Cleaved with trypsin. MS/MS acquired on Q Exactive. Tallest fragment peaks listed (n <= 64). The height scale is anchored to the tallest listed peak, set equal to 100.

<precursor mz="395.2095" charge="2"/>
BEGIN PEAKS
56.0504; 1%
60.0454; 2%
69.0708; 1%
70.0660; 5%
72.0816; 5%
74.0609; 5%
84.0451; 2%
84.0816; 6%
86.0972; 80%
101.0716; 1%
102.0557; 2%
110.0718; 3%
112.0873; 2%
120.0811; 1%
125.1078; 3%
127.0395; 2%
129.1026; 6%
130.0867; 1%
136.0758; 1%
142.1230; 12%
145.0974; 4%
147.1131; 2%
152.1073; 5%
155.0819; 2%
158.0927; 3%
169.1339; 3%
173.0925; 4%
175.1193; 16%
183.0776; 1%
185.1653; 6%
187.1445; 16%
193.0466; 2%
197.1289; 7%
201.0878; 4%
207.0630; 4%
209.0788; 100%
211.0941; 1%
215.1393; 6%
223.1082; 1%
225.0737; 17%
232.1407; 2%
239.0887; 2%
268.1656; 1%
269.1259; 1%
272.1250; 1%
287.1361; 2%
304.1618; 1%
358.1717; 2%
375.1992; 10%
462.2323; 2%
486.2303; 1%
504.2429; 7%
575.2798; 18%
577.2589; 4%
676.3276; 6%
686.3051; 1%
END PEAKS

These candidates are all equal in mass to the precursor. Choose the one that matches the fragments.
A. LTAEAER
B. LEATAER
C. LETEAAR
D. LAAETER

Option A: LTAEAER. Per candidate, the matched b and y ions number 7 for A, 4 for B, 2 for C and 3 for D.

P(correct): 0.99
Fragment ions: 74.06: Imm-T, 84.05: Imm-E-H2O, 86.10: Imm-L/I, 102.06: Imm-E, 112.09: Imm-R-NH3, 145.10: TA-CO internal, 155.08: TA-H2O internal, 158.09: y1-NH3, 173.09: TA internal, 175.12: y1, 183.08: AE-H2O internal, 187.14: a2, 197.13: b2-H2O, 201.09: AE internal, 215.14: b2, 268.17: b3-H2O, 272.13: AEA internal, 287.14: y2-NH3, 304.16: y2, 358.17: y3-NH3, 375.20: y3, 486.23: y4-H2O, 504.24: y4, 575.28: y5, 676.33: y6